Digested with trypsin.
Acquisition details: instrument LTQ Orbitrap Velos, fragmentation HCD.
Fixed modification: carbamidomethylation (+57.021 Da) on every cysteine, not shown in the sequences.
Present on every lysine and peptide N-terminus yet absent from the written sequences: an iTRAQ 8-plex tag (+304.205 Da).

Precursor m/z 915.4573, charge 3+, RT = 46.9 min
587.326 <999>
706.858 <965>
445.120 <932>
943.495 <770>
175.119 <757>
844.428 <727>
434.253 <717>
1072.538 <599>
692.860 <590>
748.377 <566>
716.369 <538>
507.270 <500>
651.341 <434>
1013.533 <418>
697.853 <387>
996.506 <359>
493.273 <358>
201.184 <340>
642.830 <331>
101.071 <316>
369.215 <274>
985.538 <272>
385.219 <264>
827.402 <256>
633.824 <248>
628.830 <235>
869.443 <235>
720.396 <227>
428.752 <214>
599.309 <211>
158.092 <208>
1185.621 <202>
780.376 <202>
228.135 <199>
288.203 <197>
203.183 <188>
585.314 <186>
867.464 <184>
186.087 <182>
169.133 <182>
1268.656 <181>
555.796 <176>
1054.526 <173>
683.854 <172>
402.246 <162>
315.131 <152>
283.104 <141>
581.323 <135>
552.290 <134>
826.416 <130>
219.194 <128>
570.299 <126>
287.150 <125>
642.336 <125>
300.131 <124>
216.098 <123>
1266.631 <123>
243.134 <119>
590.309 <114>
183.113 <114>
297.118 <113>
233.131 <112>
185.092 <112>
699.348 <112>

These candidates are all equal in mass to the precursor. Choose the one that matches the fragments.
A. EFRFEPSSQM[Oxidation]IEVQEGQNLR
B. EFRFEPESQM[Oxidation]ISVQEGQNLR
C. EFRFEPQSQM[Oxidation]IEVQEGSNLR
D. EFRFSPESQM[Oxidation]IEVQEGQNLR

Chosen: A (EFRFEPSSQM[Oxidation]IEVQEGQNLR).

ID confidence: 99%
Marked peaks: 175.119 = y1; 288.203 = y2; 402.246 = y3; 587.326 = y5; 716.369 = y6; 844.428 = y7; 943.495 = y8; 1072.538 = y9; 1185.621 = y10; 434.253 = b1; 581.323 = b2; 369.215 = b3++; 1013.533 = b5; 507.270 = b5++; 555.796 = b6++; 599.309 = b7++; 642.830 = b8++; 706.858 = b9++; 780.376 = b10++; 158.092 = y1-NH3; 385.219 = y3-NH3; 570.299 = y5-NH3; 699.348 = y6-NH3; 826.416 = y7-H2O; 827.402 = y7-NH3; 1054.526 = y9-H2O; 1268.656 = y11-CH4SO; 720.396 = b3-NH3; 867.464 = b4-NH3; 996.506 = b5-NH3; 590.309 = b7-H2O++; 1266.631 = b8-H2O; 633.824 = b8-H2O++; 697.853 = b9-H2O++; 985.538 = a5; 185.092 = int(PS); 186.087 = int(GQ); 216.098 = int(SQ); 228.135 = int(VQ); 243.134 = int(IE); 297.118 = int(QEG-H2O); 300.131 = int(GQN); 315.131 = int(QEG); 101.071 = Q immonium